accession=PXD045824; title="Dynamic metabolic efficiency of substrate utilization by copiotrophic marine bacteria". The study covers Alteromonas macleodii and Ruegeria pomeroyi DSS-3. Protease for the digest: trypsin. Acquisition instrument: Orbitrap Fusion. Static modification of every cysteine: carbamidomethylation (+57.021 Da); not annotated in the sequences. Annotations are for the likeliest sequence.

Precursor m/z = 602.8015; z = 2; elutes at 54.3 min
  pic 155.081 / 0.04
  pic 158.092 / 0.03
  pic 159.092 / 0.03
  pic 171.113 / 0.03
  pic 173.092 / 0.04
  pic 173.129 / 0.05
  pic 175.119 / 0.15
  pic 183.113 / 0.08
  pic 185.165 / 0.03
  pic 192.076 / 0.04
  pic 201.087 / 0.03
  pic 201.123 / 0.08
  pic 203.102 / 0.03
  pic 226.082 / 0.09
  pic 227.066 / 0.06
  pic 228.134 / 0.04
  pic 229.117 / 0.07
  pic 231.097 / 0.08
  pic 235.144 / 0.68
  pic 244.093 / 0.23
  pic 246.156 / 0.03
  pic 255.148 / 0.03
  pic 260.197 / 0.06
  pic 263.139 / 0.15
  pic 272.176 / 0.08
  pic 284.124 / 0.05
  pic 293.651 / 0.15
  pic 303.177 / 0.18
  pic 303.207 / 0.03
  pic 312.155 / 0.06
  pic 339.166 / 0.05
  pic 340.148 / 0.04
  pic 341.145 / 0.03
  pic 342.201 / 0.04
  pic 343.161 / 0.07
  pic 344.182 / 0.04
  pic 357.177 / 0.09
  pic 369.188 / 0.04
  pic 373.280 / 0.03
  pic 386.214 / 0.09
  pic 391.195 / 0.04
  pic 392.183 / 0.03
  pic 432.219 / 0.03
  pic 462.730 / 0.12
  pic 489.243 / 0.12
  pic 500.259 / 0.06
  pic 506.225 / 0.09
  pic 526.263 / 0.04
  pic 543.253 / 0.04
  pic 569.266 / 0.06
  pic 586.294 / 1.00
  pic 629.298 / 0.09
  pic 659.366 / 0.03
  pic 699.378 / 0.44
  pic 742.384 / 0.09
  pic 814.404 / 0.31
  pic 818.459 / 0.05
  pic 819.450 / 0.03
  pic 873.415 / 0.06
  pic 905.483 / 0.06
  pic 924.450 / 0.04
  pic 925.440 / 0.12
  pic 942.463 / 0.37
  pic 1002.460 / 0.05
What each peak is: 175.119 y1+ +R; 246.156 y2+ +A; 303.177 y3+ +G; 432.219 y4+ +E; 489.243 y5+ +G; 586.294 y6+ +P; 293.651 y6++; 699.378 y7+ +L; 814.404 y8+ +D; 942.463 y9+ +Q; 263.139 b2+ +YV; 391.195 b3+ +Q; 506.225 b4+ +D; 158.092 y1-NH3+; 569.266 y6-NH3+; 924.450 y9-H2O+; 925.440 y9-NH3+; 462.730 y9-H2O++; 235.144 a2+; 155.081 int PG; 201.123 int DL-CO; 228.134 int VQ; 229.117 int DL; 244.093 int QD; 284.124 int PGE; 341.145 int PGEG; 343.161 int VQD; 357.177 int QDL
Top hit: YVQDLPGEGAR
How sure: confident
Not ruled out: -
PTMs: none | Chemical formula: C52H81N15O18 | Calculated mass: 1203.5884 Da | Explained intensity: 73% | Cleavages seen: 9 of 10 | Source protein: Lipoprotein (SPO1331, Q5LTT1) | Organism: Ruegeria pomeroyi